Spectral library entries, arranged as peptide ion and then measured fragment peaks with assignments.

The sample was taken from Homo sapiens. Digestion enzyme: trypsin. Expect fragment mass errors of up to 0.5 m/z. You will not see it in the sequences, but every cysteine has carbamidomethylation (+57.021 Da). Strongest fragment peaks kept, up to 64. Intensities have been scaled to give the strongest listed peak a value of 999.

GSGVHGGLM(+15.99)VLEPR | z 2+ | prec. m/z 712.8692
255.1 27 y2-NH3
272.1 122 y2
273.2 26
326.1 53
328.2 25
401.1 68 y3
403.3 29
410.3 67 a5
438.2 134 b5
439.3 80
452.1 33
453.6 37
495.3 29 b6
517.4 41
530.8 70
531.4 39
559.3 57
562.9 430 y10++
566.4 41
567.5 77
599.2 58
641.0 95 y12++
646.5 126
672.1 159
681.0 999
694.6 310
695.5 323
696.4 128
703.7 407 parent-H2O++
704.4 220
760.4 68 y6
776.7 38
778.5 24
812.5 31 b9
834.1 28
847.4 32
853.4 43
859.8 28
865.1 34
866.6 76
867.5 46
923.5 88
924.7 26
926.3 29
930.5 52 y8
931.5 41
954.6 41
981.4 66
982.4 58
987.5 295 y9
988.5 153 y9 isotope
1003.7 36
1004.6 29
1024.5 57 b11
1060.6 33
1089.6 58
1090.6 27
1110.5 34
1124.7 73 y10
1125.7 74
1135.5 40 b12-H2O
1153.6 199 b12
1154.6 92 b12 isotope
1181.5 30
Conf.: 99%

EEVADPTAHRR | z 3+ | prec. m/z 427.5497
125.2 12
175.1 27 y1
185.1 16
212.9 11
222.1 15
223.2 25
241.1 59 b2-H2O
286.3 16
303.2 27
312.1 60
330.8 45
340.3 45 b3-H2O
341.6 140 y9+++
349.1 69
360.2 64 y6-H2O++
361.0 47
369.4 999 y6++
406.7 204
410.2 39
411.4 133
415.7 120
453.8 32
462.3 588 y8++
463.0 229
479.5 26
511.9 168 y9++
512.6 72
520.2 34
526.3 79 b5-H2O
527.3 18 b5-H2O isotope
539.9 22
553.6 17
567.6 16
576.3 21 y10++
606.5 19
816.7 14
Conf.: 99%

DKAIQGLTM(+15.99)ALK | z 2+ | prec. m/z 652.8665
226.0 93 b2-H2O
244.0 79 b2
267.9 23
280.2 20
297.1 47 b3-H2O
315.2 71 b3
322.3 29
323.2 34
329.2 27
331.3 54 y3
341.3 32
383.2 39
400.3 33 a4
426.2 69
428.2 96 b4
446.2 29
451.0 59
459.4 95
507.6 48
508.3 42
521.3 38
522.6 38
556.4 77 b5
579.5 125 y5
595.5 245 y11++ or b6-H2O
621.1 999
621.9 151
623.3 143
634.4 216
635.3 349
643.5 392 parent-H2O++
644.4 233
732.8 43
741.3 22
749.4 383 y7
750.4 130 y7 isotope
751.5 59
797.8 36
798.6 37
813.6 50
841.7 108
842.7 62
860.5 135 y8-NH3
861.5 53 y8-NH3 isotope
877.4 387 y8
878.5 144 y8 isotope
879.5 70
917.5 35
926.7 39
927.8 32
942.7 36
990.0 33
990.7 189 y9
991.7 97 y9 isotope
997.6 69
1045.6 33 b10
1047.5 39
1056.5 57
1061.7 199 y10
1062.7 105 y10 isotope
1063.7 52
1158.7 71 b11
1159.7 52 b11 isotope
1160.7 69
Conf.: 99%